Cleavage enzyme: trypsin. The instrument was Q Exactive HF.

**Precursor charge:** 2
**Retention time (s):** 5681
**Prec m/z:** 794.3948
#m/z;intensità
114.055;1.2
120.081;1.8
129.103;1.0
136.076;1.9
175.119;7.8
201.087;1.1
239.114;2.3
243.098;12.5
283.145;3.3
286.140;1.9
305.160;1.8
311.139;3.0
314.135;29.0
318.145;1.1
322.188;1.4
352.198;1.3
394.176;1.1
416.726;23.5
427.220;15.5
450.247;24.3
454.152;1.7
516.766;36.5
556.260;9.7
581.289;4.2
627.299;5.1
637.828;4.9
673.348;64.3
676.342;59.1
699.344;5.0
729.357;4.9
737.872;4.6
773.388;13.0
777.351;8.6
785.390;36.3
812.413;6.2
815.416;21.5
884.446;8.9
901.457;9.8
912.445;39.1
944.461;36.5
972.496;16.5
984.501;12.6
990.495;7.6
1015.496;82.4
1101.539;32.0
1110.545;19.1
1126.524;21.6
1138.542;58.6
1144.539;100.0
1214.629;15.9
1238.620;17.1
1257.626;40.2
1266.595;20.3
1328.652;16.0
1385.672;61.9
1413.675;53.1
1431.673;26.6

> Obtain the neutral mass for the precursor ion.
Taking the proton mass 1.00728 off the m/z and then multiplying by 2 gives 1586.775 Da.

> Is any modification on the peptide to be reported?
Yes - acetylation on the N-terminus.

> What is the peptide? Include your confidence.
1. (+42.01)-AEALEAERPEGAFR	0.99

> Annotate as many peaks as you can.
114.055 = b1, 120.081 = immonium F, 175.119 = y1, 201.087 = internal EA, 243.098 = b2, 286.140 = a3, 305.160 = y2-NH3, 314.135 = b3, 322.188 = y2, 416.726 = y7(2+), 427.220 = b4, 450.247 = y4, 516.766 = y9(2+), 556.260 = b5, 581.289 = y10(2+), 627.299 = b6, 637.828 = y11(2+), 673.348 = y12(2+), 676.342 = y6, 729.357 = y13-NH3(2+), 737.872 = y13(2+), 785.390 = p-H2O(2+), 815.416 = y7-NH3, 884.446 = a8, 912.445 = b8, 944.461 = y8-NH3, 1015.496 = y9-NH3, 1110.545 = a10, 1138.542 = b10, 1144.539 = y10-NH3, 1257.626 = y11-NH3, 1266.595 = b12, 1328.652 = y12-NH3, 1385.672 = a13, 1413.675 = b13

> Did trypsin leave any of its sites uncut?
Zero missed sites.